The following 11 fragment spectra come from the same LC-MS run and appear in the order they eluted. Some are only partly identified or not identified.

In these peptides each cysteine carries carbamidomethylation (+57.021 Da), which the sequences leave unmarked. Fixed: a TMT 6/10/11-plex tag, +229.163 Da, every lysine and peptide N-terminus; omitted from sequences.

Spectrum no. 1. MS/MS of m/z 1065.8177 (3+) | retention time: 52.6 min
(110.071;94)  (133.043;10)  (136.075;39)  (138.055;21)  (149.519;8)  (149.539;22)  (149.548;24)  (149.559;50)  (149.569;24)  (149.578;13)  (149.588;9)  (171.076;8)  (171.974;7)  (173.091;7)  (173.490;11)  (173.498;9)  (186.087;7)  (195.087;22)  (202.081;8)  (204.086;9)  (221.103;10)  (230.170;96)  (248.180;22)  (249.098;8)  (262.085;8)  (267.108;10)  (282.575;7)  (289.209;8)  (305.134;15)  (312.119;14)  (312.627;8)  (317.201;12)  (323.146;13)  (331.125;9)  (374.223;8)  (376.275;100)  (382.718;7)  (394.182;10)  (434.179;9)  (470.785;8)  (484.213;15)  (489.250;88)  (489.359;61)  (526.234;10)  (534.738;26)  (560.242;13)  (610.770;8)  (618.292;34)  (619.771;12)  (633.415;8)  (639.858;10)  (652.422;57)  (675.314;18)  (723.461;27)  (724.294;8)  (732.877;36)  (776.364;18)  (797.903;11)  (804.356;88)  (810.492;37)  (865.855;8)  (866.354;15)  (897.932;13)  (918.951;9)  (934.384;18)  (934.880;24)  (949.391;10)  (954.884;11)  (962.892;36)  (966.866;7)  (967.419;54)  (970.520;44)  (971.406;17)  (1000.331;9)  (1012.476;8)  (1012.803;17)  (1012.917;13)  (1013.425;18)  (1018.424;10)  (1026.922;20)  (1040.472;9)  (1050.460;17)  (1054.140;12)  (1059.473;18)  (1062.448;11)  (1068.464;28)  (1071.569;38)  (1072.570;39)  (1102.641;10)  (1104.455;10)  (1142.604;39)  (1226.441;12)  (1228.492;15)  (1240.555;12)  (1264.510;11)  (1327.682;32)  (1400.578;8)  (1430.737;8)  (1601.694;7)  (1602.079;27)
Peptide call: SGDEGEYTCTASNEHGQATCSAYLK at M+1
How sure: 0.99
Marked peaks:
imm H: 110.071
imm C(cam): 133.043
imm Y: 136.075
internal TA: 173.091
internal GQ: 186.087
internal HG: 195.087
internal SN: 202.081
cleaved tag: 230.170
internal EH-H2O: 249.098
internal TC: 262.085
internal EH: 267.108
a1: 289.209
b1: 317.201
internal HGQ: 323.146
internal SNE: 331.125
b2: 374.223
y1: 376.275
internal HGQA: 394.182
b3: 489.250
y2: 489.359
b4: 618.292
y3: 652.422
b5: 675.314
y4: 723.461
y11 2+: 732.877
a6: 776.364
b6: 804.356
y5: 810.492
y14 2+: 897.932
b15 2+: 934.384
b15 2+ 13C: 934.880
b16 2+: 962.892
b7: 967.419
y6: 970.520
b17 2+: 1026.922
a8: 1040.472
b8-H2O: 1050.460
precursor-H2O 3+: 1059.473
b18 2+: 1062.448
b8: 1068.464
y7: 1071.569
y7 13C: 1072.570
b19-NH3 2+: 1104.455
y8: 1142.604
b9: 1228.492
y10: 1327.682
b11: 1400.578

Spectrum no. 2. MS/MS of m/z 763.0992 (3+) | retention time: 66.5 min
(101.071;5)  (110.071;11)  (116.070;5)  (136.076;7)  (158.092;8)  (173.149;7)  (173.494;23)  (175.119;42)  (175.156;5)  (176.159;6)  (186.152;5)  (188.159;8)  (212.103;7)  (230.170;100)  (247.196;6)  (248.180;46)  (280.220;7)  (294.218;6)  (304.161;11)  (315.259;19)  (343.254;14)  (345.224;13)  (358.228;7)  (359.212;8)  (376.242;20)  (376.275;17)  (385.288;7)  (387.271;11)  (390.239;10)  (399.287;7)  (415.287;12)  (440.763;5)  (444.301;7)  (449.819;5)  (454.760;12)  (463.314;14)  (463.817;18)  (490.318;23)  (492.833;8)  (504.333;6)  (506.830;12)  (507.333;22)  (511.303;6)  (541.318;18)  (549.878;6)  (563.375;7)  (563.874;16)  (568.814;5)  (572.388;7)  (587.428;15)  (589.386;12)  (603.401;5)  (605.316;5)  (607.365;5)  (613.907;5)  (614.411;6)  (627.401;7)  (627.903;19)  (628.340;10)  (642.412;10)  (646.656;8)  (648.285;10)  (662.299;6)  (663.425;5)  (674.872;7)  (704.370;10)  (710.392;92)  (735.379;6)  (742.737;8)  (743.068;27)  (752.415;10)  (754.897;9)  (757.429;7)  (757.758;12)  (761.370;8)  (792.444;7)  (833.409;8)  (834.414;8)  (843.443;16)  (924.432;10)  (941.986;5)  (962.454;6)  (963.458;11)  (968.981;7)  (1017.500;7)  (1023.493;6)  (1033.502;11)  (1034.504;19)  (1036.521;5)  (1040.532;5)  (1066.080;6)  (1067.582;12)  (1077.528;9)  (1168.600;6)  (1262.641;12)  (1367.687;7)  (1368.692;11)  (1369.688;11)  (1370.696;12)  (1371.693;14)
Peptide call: KPLQSLQAEEGNSASLR at M+1
How sure: 0.90
Marked peaks:
imm Q: 101.071
y1-NH3: 158.092
y1: 175.119
cleaved tag: 230.170
b1 2+: 294.218
b3 2+: 399.287
b4 2+: 463.314
b4 2+ 13C: 463.817
b5 2+: 506.830
b5 2+ 13C: 507.333
b6 2+: 563.375
b6 2+ 13C: 563.874
b1: 587.428
b7 2+: 627.401
b7 2+ 13C: 627.903
y7: 704.370
y8: 833.409
y8 13C: 834.414
y9: 962.454
y9 13C: 963.458
y10: 1033.502
y10 13C: 1034.504

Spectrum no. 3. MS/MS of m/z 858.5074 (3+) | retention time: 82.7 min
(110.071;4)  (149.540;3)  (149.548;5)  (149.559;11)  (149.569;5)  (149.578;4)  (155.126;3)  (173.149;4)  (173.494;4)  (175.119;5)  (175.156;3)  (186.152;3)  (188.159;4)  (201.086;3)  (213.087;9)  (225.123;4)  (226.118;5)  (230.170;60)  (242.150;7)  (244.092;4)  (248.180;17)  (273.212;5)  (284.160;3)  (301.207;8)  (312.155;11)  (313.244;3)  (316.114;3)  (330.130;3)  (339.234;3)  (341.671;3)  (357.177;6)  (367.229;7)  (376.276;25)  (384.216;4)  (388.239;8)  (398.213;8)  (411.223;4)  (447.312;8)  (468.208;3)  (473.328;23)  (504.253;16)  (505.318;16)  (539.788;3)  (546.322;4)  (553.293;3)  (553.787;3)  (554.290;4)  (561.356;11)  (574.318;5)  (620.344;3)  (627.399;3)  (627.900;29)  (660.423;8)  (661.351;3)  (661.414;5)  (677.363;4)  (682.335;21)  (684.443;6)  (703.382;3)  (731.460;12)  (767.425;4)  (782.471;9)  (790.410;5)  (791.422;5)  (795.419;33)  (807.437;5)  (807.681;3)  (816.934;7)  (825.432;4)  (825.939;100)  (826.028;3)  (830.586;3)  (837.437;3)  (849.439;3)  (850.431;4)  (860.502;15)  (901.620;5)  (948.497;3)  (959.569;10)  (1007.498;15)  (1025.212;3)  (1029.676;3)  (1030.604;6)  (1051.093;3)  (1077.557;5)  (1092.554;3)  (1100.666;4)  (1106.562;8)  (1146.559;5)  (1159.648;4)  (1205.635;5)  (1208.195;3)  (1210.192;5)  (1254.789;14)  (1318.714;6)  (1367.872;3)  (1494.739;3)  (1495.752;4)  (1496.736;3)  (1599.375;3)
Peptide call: HGEEIPDVVLPQQAKPK at M+1
How sure: 0.99
Marked peaks:
imm H: 110.071
cleaved tag: 230.170
internal PDV: 312.155
internal GEE: 316.114
a1: 339.234
b4 2+: 341.671
b1: 367.229
y1: 376.276
b5 2+: 398.213
internal PDVV: 411.223
y2: 473.328
b7 2+: 504.253
b3: 553.293
b8 2+: 553.787
b8 2+ 13C: 554.290
y7 2+: 627.900
b4: 682.335
y8 2+: 684.443
a5: 767.425
internal PQQAK: 782.471
b5: 795.419
y3: 830.586
y4: 901.620
b7: 1007.498
y5: 1029.676
b8: 1106.562
b9: 1205.635
y7: 1254.789
b10: 1318.714
y8: 1367.872

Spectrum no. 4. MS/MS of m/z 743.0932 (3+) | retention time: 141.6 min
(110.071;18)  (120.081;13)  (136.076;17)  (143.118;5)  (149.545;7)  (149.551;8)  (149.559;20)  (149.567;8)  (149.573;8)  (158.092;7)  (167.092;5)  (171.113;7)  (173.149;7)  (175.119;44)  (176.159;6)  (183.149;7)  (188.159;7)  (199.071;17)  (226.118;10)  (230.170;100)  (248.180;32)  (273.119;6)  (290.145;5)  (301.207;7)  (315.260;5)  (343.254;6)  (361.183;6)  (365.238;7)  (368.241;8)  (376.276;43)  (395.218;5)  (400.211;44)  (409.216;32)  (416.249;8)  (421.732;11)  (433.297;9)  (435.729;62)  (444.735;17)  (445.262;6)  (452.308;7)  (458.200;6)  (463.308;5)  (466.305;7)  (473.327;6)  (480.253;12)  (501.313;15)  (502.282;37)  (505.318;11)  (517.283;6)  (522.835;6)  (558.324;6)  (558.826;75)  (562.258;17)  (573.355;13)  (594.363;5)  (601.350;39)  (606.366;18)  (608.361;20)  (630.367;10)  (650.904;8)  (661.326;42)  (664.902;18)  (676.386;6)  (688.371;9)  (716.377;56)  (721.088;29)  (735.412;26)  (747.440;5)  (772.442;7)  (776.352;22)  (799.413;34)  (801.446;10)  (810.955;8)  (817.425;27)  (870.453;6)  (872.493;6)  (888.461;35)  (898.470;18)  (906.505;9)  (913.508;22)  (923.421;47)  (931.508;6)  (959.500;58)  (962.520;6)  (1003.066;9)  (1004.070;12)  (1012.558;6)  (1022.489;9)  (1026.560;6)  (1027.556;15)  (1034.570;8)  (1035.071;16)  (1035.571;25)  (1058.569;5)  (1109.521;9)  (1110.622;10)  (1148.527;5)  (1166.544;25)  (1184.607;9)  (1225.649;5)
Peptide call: WLKDDVLYETEK at M+1
How sure: 0.99
Marked peaks:
imm Y: 136.076
cleaved tag: 230.170
y1: 376.276
b1: 416.249
b4 2+: 501.313
y2: 505.318
b5 2+: 558.826
y3: 606.366
b6 2+: 608.361
b7 2+: 664.902
y4: 735.412
b9 2+: 810.955
y5: 898.470
y7: 1110.622
y8: 1225.649

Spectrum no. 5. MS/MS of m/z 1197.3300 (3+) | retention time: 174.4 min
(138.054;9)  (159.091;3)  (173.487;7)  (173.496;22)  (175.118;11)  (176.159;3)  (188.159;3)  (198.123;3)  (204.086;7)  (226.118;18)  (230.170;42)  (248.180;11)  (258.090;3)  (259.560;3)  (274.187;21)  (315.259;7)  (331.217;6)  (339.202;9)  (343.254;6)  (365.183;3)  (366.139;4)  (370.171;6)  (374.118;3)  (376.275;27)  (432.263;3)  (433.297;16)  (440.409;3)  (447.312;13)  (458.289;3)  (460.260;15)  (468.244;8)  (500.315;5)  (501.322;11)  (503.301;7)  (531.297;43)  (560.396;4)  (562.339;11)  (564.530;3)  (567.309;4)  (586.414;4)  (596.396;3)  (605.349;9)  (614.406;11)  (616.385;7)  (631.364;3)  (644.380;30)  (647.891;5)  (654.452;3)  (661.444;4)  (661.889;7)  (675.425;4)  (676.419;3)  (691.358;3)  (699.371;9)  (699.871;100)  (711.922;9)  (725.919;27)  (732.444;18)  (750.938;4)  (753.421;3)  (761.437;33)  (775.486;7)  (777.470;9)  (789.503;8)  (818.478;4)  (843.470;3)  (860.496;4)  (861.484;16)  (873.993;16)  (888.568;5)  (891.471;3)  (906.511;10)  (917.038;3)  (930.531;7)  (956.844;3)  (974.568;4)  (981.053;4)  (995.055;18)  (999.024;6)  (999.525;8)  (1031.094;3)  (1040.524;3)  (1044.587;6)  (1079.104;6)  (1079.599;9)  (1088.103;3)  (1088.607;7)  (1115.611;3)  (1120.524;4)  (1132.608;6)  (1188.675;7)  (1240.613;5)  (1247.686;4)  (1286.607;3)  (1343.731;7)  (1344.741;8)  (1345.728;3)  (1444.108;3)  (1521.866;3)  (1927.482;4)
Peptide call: GGRPGLTIGGNIQAPQLEVSAPSANIEGLEGK at M+1
How sure: 0.99
Marked peaks:
cleaved tag: 230.170
internal PQL: 339.202
internal PSAN: 370.171
y1: 376.275
y2: 433.297
internal PQLE: 468.244
b3: 500.315
b3 13C: 501.322
y3: 562.339
internal PQLEV: 567.309
b11 2+: 605.349
b12 2+: 661.889
y4: 675.425
y12-NH3 2+: 699.371
y12-NH3 2+ 13C: 699.871
b13 2+: 725.919
y5: 732.444
b14 2+: 761.437
y6-H2O: 843.470
y6: 861.484
b16 2+: 873.993
b17 2+: 930.531
y7: 974.568
b18 2+: 995.055
b19 2+: 1044.587
b20-H2O 2+: 1079.104
b20-NH3 2+: 1079.599
b20 2+: 1088.103
y8: 1088.607
y11: 1343.731
y11 13C: 1344.741
b14: 1521.866

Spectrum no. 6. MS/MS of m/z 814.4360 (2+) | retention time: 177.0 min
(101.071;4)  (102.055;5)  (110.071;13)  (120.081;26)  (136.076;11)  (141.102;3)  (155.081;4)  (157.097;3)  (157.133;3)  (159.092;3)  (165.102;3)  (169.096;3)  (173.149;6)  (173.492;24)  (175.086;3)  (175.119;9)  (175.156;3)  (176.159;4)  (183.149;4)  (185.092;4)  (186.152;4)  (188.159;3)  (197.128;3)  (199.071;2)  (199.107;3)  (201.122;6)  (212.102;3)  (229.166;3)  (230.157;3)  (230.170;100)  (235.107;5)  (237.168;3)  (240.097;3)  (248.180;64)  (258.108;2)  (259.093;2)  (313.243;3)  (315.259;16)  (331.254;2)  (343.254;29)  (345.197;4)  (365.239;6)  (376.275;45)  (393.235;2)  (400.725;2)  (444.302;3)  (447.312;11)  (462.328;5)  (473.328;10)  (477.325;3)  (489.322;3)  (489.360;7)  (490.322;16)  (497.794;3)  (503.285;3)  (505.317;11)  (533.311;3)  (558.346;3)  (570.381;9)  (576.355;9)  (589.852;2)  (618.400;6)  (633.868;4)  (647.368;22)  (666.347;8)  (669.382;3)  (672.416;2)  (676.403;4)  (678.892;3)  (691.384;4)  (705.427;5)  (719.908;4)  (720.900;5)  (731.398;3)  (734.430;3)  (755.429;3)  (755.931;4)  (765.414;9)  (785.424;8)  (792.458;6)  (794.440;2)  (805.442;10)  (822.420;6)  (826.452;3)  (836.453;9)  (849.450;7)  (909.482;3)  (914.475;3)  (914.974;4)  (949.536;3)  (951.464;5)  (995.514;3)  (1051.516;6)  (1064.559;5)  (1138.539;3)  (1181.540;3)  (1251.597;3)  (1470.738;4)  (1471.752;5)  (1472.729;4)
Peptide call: LFWEMDEAK at M+1
How sure: 0.99
Marked peaks:
imm E: 102.055
imm F: 120.081
imm W: 159.092
cleaved tag: 230.170
a1: 315.259
b1: 343.254
y1: 376.275
y2: 447.312
a2: 462.328
b2: 490.322
y3-H2O: 558.346
y3: 576.355
b3: 676.403
y4: 691.384
b4: 805.442
y5: 822.420
y6: 951.464
b6: 1051.516
b8: 1251.597

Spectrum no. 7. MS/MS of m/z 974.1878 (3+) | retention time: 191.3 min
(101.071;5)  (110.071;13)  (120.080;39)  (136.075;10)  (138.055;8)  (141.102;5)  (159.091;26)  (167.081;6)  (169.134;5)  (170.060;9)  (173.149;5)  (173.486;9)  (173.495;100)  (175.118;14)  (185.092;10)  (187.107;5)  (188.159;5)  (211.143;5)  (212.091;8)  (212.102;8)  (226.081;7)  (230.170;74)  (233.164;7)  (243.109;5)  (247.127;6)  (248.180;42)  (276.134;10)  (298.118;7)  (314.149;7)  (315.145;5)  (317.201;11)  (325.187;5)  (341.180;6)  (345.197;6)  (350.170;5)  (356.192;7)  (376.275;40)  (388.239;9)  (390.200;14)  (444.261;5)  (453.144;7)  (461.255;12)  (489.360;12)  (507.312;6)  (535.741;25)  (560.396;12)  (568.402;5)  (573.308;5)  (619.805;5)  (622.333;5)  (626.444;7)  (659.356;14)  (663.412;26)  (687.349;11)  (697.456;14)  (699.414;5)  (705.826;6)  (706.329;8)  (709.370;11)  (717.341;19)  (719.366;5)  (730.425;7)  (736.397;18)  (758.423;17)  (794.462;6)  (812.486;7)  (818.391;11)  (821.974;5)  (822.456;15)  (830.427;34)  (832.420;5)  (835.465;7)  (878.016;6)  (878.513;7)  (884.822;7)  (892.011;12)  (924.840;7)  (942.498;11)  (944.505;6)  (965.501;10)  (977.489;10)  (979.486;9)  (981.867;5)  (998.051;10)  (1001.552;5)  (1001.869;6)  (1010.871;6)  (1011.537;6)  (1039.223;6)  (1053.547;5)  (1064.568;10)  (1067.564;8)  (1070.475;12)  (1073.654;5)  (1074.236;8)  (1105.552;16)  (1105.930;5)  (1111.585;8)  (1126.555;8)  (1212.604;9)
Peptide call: DVENMHDPVSGLPNLFLDHALK at M+1
How sure: 0.98
Marked peaks:
imm H: 110.071
imm F: 120.080
cleaved tag: 230.170
a1: 317.201
internal LPN: 325.187
internal PVSG: 341.180
b1: 345.197
y1: 376.275
b2: 444.261
y2: 489.360
b7 2+: 535.741
y3: 560.396
b3: 573.308
a4: 659.356
b4: 687.349
y4: 697.456
b11 2+: 705.826
b11 2+ 13C: 706.329
y5-H2O: 794.462
y5: 812.486
b5: 818.391
b7: 1070.475

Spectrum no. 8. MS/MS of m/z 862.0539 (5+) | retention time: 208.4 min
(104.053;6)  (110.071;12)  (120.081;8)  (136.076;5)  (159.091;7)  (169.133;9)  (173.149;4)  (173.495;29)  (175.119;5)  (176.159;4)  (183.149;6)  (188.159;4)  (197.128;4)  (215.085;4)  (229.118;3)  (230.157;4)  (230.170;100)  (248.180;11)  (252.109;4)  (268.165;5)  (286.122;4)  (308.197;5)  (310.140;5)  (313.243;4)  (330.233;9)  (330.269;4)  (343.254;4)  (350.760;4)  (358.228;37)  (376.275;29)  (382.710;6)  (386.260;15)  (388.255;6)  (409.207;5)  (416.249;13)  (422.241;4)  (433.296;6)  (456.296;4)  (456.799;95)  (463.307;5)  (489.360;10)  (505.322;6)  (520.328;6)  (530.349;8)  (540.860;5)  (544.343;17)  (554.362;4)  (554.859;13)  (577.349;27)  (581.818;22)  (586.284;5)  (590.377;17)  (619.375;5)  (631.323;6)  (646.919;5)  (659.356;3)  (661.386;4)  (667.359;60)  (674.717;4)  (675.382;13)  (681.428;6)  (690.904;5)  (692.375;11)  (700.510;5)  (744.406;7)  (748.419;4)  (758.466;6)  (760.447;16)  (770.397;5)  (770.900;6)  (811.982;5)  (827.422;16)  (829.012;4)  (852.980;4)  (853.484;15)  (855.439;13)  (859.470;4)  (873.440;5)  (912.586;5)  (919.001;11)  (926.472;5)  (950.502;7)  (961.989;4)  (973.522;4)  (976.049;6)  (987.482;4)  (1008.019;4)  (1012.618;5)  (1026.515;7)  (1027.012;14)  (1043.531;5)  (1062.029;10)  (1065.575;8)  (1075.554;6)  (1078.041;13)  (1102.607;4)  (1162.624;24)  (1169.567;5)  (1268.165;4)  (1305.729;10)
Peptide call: QPPDPPVDVEVHNPTAEAMTIMWKPPLYDGGSK at M+2
How sure: 0.99
Marked peaks:
imm M: 104.053
imm H: 110.071
imm Y: 136.076
imm W: 159.091
cleaved tag: 230.170
internal PPL: 308.197
internal PPD: 310.140
a1: 330.233
b1: 358.228
y1: 376.275
internal DPPV: 409.207
y2: 463.307
y3: 520.328
y4: 577.349
y9 2+: 581.818
internal PPLYD: 586.284
b4: 667.359
internal MWK: 675.382
y5: 692.375
y10 2+: 760.447
b12 2+: 770.397
b12 2+ 13C: 770.900
b13 2+: 827.422
y11 2+: 853.484
y6: 855.439
y12 2+: 919.001
b15 2+: 926.472
b16 2+: 961.989
b17 2+: 1026.515
b17 2+ 13C: 1027.012
b18 2+: 1062.029
y8: 1065.575
b8: 1075.554
y9: 1162.624
b20-NH3 2+: 1169.567

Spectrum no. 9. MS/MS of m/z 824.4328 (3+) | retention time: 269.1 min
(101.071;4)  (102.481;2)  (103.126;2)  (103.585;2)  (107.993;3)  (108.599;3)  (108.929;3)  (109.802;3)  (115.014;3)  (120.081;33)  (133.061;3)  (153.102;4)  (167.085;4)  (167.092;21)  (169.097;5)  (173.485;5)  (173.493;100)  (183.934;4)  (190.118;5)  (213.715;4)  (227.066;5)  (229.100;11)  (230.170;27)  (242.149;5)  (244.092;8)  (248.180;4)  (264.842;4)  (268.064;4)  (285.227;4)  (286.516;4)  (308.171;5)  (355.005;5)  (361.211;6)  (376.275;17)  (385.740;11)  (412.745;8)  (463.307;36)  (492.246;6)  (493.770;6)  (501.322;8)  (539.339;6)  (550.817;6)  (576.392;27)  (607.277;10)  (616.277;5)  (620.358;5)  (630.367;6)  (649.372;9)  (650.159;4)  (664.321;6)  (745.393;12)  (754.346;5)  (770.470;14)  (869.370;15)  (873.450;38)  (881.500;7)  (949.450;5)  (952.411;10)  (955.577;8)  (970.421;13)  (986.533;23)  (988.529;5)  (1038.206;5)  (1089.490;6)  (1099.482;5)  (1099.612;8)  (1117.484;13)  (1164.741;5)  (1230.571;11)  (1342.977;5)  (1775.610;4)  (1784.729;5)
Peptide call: MQQQQPLRSVM[Oxidation]TEEYK at M+1
How sure: 0.65
Marked peaks:
imm Q: 101.071
cleaved tag: 230.170
b1: 361.211
y1: 376.275
y2: 539.339
b4: 745.393
b5: 873.450

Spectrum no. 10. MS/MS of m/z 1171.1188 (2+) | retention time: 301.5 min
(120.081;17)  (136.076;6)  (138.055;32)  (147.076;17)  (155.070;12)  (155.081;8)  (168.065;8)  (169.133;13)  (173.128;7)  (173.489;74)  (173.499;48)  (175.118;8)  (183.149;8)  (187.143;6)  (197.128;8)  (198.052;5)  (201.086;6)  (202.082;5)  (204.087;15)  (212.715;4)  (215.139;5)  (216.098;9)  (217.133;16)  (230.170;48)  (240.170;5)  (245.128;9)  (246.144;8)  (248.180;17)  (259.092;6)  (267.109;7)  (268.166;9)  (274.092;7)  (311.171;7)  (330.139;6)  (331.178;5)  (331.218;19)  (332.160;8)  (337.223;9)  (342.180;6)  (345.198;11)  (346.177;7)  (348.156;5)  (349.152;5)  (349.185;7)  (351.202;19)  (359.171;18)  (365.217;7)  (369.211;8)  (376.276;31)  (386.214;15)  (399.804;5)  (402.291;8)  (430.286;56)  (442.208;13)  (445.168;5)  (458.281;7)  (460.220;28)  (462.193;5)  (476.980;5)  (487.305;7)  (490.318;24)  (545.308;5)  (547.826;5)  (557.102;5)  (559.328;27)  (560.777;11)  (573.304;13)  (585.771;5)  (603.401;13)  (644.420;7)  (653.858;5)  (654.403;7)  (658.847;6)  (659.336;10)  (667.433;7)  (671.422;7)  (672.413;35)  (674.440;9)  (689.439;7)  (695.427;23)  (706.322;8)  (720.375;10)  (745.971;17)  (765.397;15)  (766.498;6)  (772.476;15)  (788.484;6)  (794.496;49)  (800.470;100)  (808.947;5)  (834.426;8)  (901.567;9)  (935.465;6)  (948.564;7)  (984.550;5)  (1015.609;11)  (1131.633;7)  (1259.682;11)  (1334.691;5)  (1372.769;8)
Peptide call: DLTIQPSFQLPFNTYTVQ
How sure: 0.99
Marked peaks:
imm F: 120.081
imm Y: 136.076
y1: 147.076
cleaved tag: 230.170
y2: 246.144
internal PSF: 332.160
b1: 345.198
internal PFN: 359.171
a2: 430.286
b2: 458.281
internal QPSF: 460.220
b3: 559.328
internal PSFQL: 573.304
a4: 644.420
b4-H2O: 654.403
b4: 672.413
a5: 772.476
b5: 800.470
b7: 984.550
b8: 1131.633
b9: 1259.682
b10: 1372.769

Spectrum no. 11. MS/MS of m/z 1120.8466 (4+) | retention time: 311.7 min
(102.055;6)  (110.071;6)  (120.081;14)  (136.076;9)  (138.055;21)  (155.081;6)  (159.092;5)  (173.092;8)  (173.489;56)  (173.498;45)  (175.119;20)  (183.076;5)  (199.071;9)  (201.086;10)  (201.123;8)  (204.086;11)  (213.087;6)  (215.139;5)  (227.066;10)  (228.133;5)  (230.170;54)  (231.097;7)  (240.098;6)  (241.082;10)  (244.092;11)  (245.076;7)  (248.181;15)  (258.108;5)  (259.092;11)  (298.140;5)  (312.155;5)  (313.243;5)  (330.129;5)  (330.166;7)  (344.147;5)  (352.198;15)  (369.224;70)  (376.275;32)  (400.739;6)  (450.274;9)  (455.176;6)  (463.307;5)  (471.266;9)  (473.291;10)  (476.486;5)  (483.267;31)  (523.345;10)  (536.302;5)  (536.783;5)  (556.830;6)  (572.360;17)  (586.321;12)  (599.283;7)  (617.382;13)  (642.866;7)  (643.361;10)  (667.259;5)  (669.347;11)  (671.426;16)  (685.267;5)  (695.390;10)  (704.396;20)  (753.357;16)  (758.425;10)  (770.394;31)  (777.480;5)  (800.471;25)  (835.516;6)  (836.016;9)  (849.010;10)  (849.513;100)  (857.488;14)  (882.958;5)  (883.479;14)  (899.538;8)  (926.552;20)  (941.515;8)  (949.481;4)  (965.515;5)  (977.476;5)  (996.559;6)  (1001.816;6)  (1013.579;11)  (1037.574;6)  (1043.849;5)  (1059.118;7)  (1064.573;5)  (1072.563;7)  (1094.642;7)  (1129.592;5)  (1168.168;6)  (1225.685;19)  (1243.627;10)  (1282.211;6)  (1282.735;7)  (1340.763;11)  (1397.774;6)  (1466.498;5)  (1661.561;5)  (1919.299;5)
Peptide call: ATAVVEVNVLDKPGPPAAFDITEVTNESCLLTWNPPR at M+1
How sure: 0.98
Marked peaks:
imm E: 102.055
imm F: 120.081
internal PG: 155.081
imm W: 159.092
internal TA: 173.092
y1: 175.119
internal VT: 201.123
internal TE-H2O: 213.087
internal IT: 215.139
cleaved tag: 230.170
internal TE: 231.097
internal NE: 244.092
internal DIT-H2O: 312.155
internal DIT: 330.166
y3-NH3: 352.198
y3: 369.224
b3: 473.291
y4: 483.267
b4: 572.360
internal PPAAFD: 599.283
y5: 669.347
b5: 671.426
y6: 770.394
b6: 800.471
b12 2+: 849.513
y7: 883.479
b7: 899.538
b14 2+: 926.552
y8: 996.559
b8: 1013.579
b17 2+: 1059.118
b18 2+: 1094.642
b19 2+: 1168.168
b20 2+: 1225.685
y10: 1243.627
b11: 1340.763

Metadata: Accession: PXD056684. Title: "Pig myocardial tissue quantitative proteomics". This sample is of Sus scrofa domesticus origin. Sample conditions: strain: Large White; material: myocardial tissue. Digestion of the proteins employed trypsin. The peptide ions were fragmented by HCD; the mass spectrometer was Orbitrap Fusion.